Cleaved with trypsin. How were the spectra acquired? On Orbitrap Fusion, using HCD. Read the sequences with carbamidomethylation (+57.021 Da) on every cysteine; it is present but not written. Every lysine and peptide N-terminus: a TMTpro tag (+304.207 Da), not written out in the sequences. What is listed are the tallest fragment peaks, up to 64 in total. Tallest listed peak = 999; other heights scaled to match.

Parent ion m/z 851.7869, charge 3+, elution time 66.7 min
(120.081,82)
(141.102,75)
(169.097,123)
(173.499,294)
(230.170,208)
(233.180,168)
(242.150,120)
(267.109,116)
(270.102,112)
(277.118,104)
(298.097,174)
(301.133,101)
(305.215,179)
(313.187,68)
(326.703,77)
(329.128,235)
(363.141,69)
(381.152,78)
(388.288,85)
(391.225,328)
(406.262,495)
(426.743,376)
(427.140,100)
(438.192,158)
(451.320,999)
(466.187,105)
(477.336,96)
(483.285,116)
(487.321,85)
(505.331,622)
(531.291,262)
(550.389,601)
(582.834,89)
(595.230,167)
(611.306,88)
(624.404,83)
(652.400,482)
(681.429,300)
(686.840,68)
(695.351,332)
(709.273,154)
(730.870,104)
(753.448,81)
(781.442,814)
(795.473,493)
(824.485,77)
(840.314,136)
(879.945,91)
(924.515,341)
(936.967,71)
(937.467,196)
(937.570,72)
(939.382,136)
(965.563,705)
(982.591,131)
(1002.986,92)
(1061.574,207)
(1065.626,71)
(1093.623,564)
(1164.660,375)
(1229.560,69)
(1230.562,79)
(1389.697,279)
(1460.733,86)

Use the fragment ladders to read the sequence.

The precursor appears at m/z 851.7869 with charge 3+; its neutral mass is 2552.339 Da.

y series from the C-terminal end, starting value H2O + H+ (19.018):
y1 451.320: +432.302 = K(+304.21)
y2 550.389: +99.069 = V
y3 681.429: +131.040 = M
y4 795.473: +114.044 = N
y5 924.515: +129.042 = E
y6 1061.574: +137.059 = H
y ion 1389.697: +328.123 = a gap (residues unknown)
y ion 1460.733: +71.036 = A
Gap from the last y ion to MH+: 1092.61 = a gap (residues unknown)

b ladder as read from the N-terminus, with a proton (1.007) as the base:
b1 406.262: +405.255 = T with the terminal +304.21
b2 505.331: +99.069 = V
b3 652.400: +147.069 = F
b4 781.442: +129.042 = E
b6 965.563: +184.121 = a gap, perhaps A + L/I
b7 1093.623: +128.060 = Q
b8 1164.660: +71.037 = A

Putting the steps together: TVFE{184.121}QA{328.123}HENMVK. This is not a full sequence.

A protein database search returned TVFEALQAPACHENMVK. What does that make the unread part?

The gap of 184.121 is AL, calculated 184.121.
The gap of 328.123 is PAC(+57.02), calculated 328.121.
Total: 2552.338 Da calculated, 2552.339 Da from the precursor.

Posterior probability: 0.99
Peak annotations:
immonium F	120.081
internal-AP-CO	141.102
internal-AP	169.097
internal-LQ	242.150
internal-HE	267.109
internal-CH-CO	270.102
internal-FE	277.118
internal-CH	298.097
cleaved tag	305.215
internal-ALQ	313.187
internal-PAC	329.128
internal-HEN-H2O	363.141
internal-HEN	381.152
b1	406.262
internal-CHE	427.140
y1	451.320
internal-PACH	466.187
a2	477.336
b2-H2O	487.321
b2	505.331
y6 2+	531.291
y2	550.389
internal-PACHE	595.230
y7 2+	611.306
a3	624.404
b3	652.400
y3	681.429
y9-NH3 2+	686.840
y9 2+	695.351
internal-PACHEN	709.273
y10 2+	730.870
a4	753.448
b4	781.442
y4	795.473
b13 2+	879.945
y5	924.515
b14 2+	936.967
a6	937.570
b6	965.563
y6	1061.574
a7	1065.626
b7	1093.623
b8	1164.660
y9	1389.697
y10	1460.733